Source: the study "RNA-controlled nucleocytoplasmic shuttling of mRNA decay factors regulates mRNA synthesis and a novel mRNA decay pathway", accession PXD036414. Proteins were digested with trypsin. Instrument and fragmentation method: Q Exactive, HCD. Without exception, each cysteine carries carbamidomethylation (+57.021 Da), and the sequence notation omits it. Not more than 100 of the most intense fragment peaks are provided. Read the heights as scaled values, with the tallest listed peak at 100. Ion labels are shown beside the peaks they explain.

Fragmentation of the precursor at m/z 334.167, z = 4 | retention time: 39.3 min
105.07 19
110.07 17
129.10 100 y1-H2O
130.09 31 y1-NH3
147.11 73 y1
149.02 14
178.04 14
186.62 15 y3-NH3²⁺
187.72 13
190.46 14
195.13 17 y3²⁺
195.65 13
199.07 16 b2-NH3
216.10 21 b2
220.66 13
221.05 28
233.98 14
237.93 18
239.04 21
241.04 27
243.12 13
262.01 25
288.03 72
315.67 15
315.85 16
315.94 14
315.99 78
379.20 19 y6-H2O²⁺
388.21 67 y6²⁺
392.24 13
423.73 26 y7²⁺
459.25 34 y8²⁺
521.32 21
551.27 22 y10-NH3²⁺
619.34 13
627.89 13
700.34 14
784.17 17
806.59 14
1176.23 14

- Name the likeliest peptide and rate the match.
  {"SQSNAADRDNKK": "99%"}

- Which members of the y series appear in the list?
  y1, y3, y6, y7 and y8.

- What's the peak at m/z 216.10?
  The signal at m/z 216.10 is annotated b2: the first 2 residues (SQ), charge 1+.